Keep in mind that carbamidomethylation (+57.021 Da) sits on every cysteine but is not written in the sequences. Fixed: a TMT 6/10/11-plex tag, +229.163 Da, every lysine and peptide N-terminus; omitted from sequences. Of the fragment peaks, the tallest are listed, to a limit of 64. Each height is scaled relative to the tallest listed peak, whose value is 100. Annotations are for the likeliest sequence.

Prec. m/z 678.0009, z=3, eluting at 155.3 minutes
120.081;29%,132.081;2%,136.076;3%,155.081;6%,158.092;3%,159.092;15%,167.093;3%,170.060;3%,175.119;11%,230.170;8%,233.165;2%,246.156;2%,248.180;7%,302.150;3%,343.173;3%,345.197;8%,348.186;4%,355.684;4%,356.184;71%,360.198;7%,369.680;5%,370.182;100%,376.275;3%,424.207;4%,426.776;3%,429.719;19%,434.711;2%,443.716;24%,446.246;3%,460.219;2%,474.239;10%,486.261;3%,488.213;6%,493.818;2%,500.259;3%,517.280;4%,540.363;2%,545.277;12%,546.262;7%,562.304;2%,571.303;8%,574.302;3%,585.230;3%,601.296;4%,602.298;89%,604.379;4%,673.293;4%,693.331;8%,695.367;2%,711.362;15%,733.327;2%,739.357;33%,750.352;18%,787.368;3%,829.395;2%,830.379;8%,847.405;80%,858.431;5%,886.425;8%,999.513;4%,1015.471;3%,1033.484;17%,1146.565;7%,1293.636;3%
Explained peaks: y(1) +R (175.119), y(2) +A (246.156), y(3) +N (360.198), y(5) +GE (546.262), y(6) +F (693.331), y(7) +G (750.352), y(8) +P (847.405), y(8)^2 (424.207), y(9) +W (1033.484), y(10) +L (1146.565), y(11) +F (1293.636), b(1) +D (345.197), b(2) +E (474.239), b(3) +A (545.277), b(4) +G (602.298), b(5) +H (739.357), b(5)^2 (370.182), b(6) +F (886.425), b(6)^2 (443.716), b(7) +L (999.513), b(7)^2 (500.259), y(1)-NH3 (158.092), y(3)-NH3 (343.173), y(7)-NH3 (733.327), y(8)-H2O (829.395), y(8)-NH3 (830.379), y(9)-H2O (1015.471), b(6)-H2O^2 (434.711), a(2) (446.246), a(3) (517.280), a(4) (574.302), a(5) (711.362), a(6) (858.431), PG internal (155.081), PGF internal (302.150), PGFGE internal (488.213), immonium F (120.081), immonium W (159.092), intact tag (230.170)
Best match: DEAGHFLWPGFGENAR (99%)
Modified residues: only the fixed ones
Calculated monoisotopic mass: 2030.9802 Da
Intensity explained: 77%
Bonds covered: 14 of 15
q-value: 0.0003
Species: Homo sapiens
Precursor neutral mass: 2030.981 Da

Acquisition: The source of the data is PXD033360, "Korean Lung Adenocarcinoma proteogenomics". Organism: Homo sapiens. Protease: trypsin. The measurements used Q Exactive as the mass spectrometer and HCD for fragmentation.